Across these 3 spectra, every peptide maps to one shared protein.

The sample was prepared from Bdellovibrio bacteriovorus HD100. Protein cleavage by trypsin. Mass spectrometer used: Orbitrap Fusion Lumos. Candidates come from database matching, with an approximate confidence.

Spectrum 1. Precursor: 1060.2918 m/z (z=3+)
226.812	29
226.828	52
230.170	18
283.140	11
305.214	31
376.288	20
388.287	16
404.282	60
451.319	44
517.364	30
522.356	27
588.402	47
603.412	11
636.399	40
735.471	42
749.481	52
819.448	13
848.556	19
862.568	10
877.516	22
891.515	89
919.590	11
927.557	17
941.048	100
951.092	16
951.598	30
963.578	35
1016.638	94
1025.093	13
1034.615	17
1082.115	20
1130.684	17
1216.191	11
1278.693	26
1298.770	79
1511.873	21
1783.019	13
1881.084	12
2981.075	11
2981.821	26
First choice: (+304.21)-VLAFLDAEDAK(+304.21)VPANPGILNAK(+304.21) - secure
Interpreted peaks:
226.812	29 n/a
226.828	52 n/a
230.170	18 n/a
283.140	11 int. PAN
305.214	31 intact tag
376.288	20 a(1)
388.287	16 n/a
404.282	60 b(1)
451.319	44 y(1)
517.364	30 b(2)
522.356	27 y(2)
588.402	47 b(3)
603.412	11 int. AK(+304.21)V
636.399	40 y(3)
735.471	42 b(4)
749.481	52 y(4)
819.448	13 n/a
848.556	19 b(5)
862.568	10 y(5)
877.516	22 n/a
891.515	89 b(11)(2+)
919.590	11 y(6)
927.557	17 n/a
941.048	100 b(12)(2+)
951.092	16 y(13)(2+)
951.598	30 y(13)(2+) 13C
963.578	35 b(6)
1016.638	94 y(7)
1025.093	13 b(14)(2+)
1034.615	17 b(7)
1082.115	20 b(15)(2+)
1130.684	17 y(8)
1216.191	11 n/a
1278.693	26 b(9)
1298.770	79 y(10)
1511.873	21 n/a
1783.019	13 n/a
1881.084	12 b(12)
2981.075	11 n/a
2981.821	26 n/a

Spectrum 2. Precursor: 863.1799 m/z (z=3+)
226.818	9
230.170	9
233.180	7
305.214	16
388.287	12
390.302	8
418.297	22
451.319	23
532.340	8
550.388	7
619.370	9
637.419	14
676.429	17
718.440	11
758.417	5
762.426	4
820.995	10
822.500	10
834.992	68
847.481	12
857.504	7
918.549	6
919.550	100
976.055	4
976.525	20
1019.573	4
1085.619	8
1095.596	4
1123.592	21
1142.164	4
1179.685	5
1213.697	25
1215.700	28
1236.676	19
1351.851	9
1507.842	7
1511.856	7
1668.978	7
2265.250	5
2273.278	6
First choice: (+304.21)-INSVEEFIK(+304.21)PGQSVK(+304.21) - secure
Interpreted peaks:
226.818	9 n/a
230.170	9 n/a
233.180	7 n/a
305.214	16 intact tag
388.287	12 n/a
390.302	8 a(1)
418.297	22 b(1)
451.319	23 y(1)
532.340	8 b(2)
550.388	7 y(2)
619.370	9 b(3)
637.419	14 y(3)
676.429	17 y(7)(2+)
718.440	11 b(4)
758.417	5 n/a
762.426	4 n/a
820.995	10 n/a
822.500	10 y(5)
834.992	68 b(9)(2+)
847.481	12 b(5)
857.504	7 precursor-NH3(3+)
918.549	6 n/a
919.550	100 y(6)
976.055	4 b(12)(2+)
976.525	20 b(6)
1019.573	4 b(13)(2+)
1085.619	8 y(14)(2+)
1095.596	4 a(7)
1123.592	21 b(7)
1142.164	4 n/a
1179.685	5 n/a
1213.697	25 n/a
1215.700	28 n/a
1236.676	19 b(8)
1351.851	9 y(7)
1507.842	7 n/a
1511.856	7 n/a
1668.978	7 b(9)
2265.250	5 n/a
2273.278	6 n/a

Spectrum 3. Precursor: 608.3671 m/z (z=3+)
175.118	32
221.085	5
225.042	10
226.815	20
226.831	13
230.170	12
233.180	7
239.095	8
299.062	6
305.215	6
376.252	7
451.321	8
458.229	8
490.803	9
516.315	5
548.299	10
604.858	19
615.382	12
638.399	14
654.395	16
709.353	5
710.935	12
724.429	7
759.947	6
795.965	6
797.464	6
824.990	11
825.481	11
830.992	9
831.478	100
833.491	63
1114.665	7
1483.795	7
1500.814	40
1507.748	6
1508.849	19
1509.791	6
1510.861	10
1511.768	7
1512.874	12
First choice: (+304.21)-AGDK(+304.21)VEVLIDR - secure
Interpreted peaks:
175.118	32 y(1)
221.085	5 n/a
225.042	10 n/a
226.815	20 n/a
226.831	13 n/a
230.170	12 n/a
233.180	7 n/a
239.095	8 n/a
299.062	6 n/a
305.215	6 intact tag
376.252	7 b(1)
451.321	8 n/a
458.229	8 n/a
490.803	9 b(4)(2+)
516.315	5 y(4)
548.299	10 b(3)
604.858	19 b(6)(2+)
615.382	12 y(5)
638.399	14 y(8)(2+)
654.395	16 b(7)(2+)
709.353	5 n/a
710.935	12 b(8)(2+)
724.429	7 y(10)(2+)
759.947	6 n/a
795.965	6 n/a
797.464	6 n/a
824.990	11 b(10)(2+)
825.481	11 y(7)-H2O
830.992	9 n/a
831.478	100 n/a
833.491	63 n/a
1114.665	7 n/a
1483.795	7 n/a
1500.814	40 n/a
1507.748	6 n/a
1508.849	19 n/a
1509.791	6 n/a
1510.861	10 n/a
1511.768	7 n/a
1512.874	12 n/a

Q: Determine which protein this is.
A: Small ribosomal subunit protein bS1 (rpsA, Q6MP05).

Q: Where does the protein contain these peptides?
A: VLAFLDAEDAKVPANPGILNAK (11-32), AGDKVEVLIDR (98-108), INSVEEFIKPGQSVK (521-535).

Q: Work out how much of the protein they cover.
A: 48/595 residues (8%).